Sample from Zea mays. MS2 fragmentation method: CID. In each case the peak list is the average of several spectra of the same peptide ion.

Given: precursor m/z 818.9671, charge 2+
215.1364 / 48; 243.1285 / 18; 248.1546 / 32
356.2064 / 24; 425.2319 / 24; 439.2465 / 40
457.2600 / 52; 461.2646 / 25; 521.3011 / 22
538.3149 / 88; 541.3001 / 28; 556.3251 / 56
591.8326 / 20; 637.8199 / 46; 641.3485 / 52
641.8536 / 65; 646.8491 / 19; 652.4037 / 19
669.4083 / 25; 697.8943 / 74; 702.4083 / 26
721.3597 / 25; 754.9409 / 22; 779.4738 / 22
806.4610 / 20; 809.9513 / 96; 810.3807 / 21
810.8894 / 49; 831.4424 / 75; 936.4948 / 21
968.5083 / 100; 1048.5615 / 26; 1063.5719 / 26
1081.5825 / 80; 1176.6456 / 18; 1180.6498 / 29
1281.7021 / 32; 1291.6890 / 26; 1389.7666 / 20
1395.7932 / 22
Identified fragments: [(248.1546, "y2"), (461.2646, "y4"), (702.4083, "y6"), (831.4424, "y7"), (968.5083, "y8"), (1081.5825, "y9"), (541.3001, "y9++"), (1180.6498, "y10"), (1281.7021, "y11"), (641.3485, "y11++"), (697.8943, "y12++"), (243.1285, "b2"), (356.2064, "b3"), (457.2600, "b4"), (556.3251, "b5"), (669.4083, "b6"), (806.4610, "b7"), (1063.5719, "b9"), (1176.6456, "b10"), (1389.7666, "b12"), (439.2465, "b4-H2O"), (538.3149, "b5-H2O"), (215.1364, "a2"), (809.9513, "precursor-H2O++"), (641.8536, "y11++ iso1")]
Top hit: EILTVLHEQLNVTK
Conf.: high, 99%
Other candidates: -
Theoretical neutral mass: 1635.9196 Da
Explained intensity: 75%
Bond coverage: 10 of 13
Order not fixed by the main ion series: E1-I2, N11-V12, T13-K14